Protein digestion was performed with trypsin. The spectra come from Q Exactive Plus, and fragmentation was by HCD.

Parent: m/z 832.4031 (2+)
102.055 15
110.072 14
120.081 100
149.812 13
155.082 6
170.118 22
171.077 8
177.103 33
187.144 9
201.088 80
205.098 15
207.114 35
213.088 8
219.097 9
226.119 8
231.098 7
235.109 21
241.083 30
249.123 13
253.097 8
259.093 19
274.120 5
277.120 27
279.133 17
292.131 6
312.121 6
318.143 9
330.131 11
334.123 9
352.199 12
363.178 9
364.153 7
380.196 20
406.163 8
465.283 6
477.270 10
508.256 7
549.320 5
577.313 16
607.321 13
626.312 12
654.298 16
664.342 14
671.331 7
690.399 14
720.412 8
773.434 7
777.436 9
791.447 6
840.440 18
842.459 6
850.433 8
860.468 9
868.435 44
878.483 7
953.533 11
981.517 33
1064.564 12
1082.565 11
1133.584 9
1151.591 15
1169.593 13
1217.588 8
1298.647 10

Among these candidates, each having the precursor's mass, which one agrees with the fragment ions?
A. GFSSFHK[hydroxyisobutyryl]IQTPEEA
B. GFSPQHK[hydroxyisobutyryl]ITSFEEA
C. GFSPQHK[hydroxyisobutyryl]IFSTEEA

Answer B: GFSPQHK[hydroxyisobutyryl]ITSFEEA.

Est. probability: 90%
Assigned peaks:
ion	m/z
y2	219.097
b2	205.098
b3	292.131
b6	654.298
b7	868.435
b8	981.517
b9	1082.565
b10	1169.593
y2-H2O	201.088
y3-H2O	330.131
b3-H2O	274.120
b7-H2O	850.433
b9-H2O	1064.564
b10-H2O	1151.591
b11-H2O	1298.647
a2	177.103
a7	840.440
internal FS-CO	207.114
internal PQ	226.119
internal EE-CO	231.098
internal FS	235.109
internal EE-H2O	241.083
internal FE-CO	249.123
internal EE	259.093
internal FE	277.120
internal HK[hydroxyisobutyryl]	352.199
internal PQH	363.178
internal SFE	364.153
internal FEE	406.163
internal HK[hydroxyisobutyryl]I	465.283
internal PQHK[hydroxyisobutyryl]	577.313
internal PQHK[hydroxyisobutyryl]I	690.399
internal PQHK[hydroxyisobutyryl]IT	791.447
Imm-E	102.055
Imm-H	110.072
Imm-F	120.081